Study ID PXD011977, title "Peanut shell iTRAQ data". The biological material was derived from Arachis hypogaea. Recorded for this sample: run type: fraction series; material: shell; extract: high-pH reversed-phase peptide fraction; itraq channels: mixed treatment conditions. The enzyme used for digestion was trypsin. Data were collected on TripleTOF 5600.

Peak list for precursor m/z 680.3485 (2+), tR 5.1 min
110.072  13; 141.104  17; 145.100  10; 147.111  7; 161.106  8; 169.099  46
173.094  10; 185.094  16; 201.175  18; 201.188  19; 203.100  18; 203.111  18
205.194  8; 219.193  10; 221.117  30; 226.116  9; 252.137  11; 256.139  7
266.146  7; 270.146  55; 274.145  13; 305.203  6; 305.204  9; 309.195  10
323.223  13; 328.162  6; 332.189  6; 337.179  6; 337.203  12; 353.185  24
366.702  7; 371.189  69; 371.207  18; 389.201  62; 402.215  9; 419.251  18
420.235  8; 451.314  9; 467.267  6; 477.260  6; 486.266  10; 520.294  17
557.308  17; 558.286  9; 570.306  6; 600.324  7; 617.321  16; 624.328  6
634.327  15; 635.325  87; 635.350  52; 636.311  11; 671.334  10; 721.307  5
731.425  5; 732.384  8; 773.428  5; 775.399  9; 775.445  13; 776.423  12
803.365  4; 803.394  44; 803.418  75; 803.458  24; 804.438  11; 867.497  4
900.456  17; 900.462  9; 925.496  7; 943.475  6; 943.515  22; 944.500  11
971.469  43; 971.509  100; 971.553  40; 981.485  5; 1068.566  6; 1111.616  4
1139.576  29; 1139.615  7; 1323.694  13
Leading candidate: (itraq8)-NTDPAPAPATT
Est. probability: 99%
Mods: an iTRAQ 8-plex tag on the N-terminus
Monoisotopic mass: 1358.6985 Da
Bond coverage: 9 of 10
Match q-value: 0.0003
Protein match: Water stress and hypersensitive response domain-containing protein (Ahy_A04g018088, A0A445DCU0)
Protein positions: 184-194
Organism: Arachis hypogaea
Residues whose order the peaks leave open: none
Marked peaks: 203.10 y2-H2O+ | 221.12 y2+ | 270.15 int. PAT | 274.15 y3-H2O+ | 371.19 y4-H2O+ | 389.20 y4+ | 419.25 b1+ | 520.29 b2+ | 617.32 b3-H2O+ | 635.33 b3+ | 732.38 b4+ | 803.42 b5+ | 900.46 b6+ | 943.52 a7+ | 971.51 b7+ | 1068.57 b8+ | 1139.62 b9+